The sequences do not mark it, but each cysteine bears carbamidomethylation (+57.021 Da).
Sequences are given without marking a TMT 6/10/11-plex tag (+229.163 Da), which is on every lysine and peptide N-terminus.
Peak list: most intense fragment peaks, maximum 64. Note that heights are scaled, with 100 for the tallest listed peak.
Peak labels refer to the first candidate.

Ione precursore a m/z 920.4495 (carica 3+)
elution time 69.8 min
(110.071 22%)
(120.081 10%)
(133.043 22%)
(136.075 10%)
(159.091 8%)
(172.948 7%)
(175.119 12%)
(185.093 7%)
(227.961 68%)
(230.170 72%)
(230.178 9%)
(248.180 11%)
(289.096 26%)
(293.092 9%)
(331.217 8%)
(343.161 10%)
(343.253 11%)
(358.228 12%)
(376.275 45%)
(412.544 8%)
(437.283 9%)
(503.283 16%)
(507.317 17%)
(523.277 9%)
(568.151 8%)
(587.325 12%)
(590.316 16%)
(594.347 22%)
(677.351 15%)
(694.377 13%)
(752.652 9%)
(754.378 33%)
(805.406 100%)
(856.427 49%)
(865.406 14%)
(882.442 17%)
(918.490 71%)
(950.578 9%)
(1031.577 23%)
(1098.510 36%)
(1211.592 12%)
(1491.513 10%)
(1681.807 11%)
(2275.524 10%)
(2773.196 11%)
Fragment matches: [(376.275, "y1 +K"), (507.317, "y2 +M"), (594.347, "y3 +S"), (754.378, "y4 +C"), (882.442, "y5 +Q"), (1098.510, "y7 +SE"), (1211.592, "y8 +L"), (503.283, "b2 +CL"), (590.316, "b3 +S"), (677.351, "b4 +S"), (805.406, "b5 +Q"), (918.490, "b6 +L"), (1031.577, "b7 +L"), (865.406, "y5-17"), (289.096, "int CQ"), (343.161, "int LGGD"), (133.043, "Imm-C(cam)"), (230.170, "tag ion")]
Match: CLSSQLLGGDCQLSEQCSMK
Match probability: 99%
Modifications: only the fixed ones
Calculated mass: 2758.3164 Da
From protein: Ecdysone-inducible gene E1 (ImpE1, Q9VSJ0)
Location: 87-106
Organism: Drosophila melanogaster

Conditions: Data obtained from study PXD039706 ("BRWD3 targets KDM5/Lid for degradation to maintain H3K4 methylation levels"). This sample is of Drosophila melanogaster origin. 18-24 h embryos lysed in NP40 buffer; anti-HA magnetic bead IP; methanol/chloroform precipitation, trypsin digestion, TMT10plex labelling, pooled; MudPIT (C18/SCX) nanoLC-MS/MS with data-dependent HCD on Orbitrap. Sample conditions: material: embryos; time: 18-24 h after egg laying; extract: anti-HA immunoprecipitation; mixed conditions: BRWD3-HA IP and Oregon-R control IP, 3 replicates each. Cleavage enzyme: trypsin. Peptides were fragmented with HCD and the spectra were recorded on Orbitrap Fusion.